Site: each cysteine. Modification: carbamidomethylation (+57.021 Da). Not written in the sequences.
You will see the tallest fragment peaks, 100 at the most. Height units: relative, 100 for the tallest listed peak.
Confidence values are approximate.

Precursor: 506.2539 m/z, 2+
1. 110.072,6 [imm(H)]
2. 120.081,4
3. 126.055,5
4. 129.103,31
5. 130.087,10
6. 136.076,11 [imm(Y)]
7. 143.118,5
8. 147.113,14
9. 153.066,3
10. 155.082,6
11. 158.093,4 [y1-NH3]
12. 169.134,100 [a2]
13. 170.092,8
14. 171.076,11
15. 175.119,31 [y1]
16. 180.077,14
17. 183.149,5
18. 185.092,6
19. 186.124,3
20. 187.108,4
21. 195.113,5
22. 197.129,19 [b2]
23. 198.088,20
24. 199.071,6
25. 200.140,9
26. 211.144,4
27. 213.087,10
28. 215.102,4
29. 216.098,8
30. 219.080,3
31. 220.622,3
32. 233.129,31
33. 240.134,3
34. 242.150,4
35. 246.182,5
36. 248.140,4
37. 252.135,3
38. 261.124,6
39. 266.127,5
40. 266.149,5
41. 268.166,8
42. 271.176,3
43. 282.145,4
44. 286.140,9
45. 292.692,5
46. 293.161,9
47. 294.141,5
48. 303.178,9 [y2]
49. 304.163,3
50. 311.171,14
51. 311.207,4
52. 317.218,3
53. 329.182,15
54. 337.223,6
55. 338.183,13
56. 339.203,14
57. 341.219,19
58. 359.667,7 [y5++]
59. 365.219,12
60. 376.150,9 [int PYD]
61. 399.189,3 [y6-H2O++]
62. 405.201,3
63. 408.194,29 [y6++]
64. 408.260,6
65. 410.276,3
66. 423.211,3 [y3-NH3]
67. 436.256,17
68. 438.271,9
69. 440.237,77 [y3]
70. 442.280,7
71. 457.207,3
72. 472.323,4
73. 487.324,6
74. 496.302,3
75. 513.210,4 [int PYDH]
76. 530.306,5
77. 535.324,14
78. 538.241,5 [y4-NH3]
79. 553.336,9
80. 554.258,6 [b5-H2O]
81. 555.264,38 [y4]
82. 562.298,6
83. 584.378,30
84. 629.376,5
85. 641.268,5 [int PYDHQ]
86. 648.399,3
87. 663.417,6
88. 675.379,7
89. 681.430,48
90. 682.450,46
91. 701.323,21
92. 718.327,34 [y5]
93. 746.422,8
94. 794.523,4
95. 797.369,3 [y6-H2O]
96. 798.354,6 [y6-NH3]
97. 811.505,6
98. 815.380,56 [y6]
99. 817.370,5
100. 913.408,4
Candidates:
  PVPYDHQR, probability 0.99
PTMs: none
Formula: C45H66N14O13
Matched intensity: 40%
Species: Homo sapiens
Precursor neutral mass: 1010.493 Da
Residues the ladder does not order: P1-V2

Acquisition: This one is from Homo sapiens. Fragmented by HCD.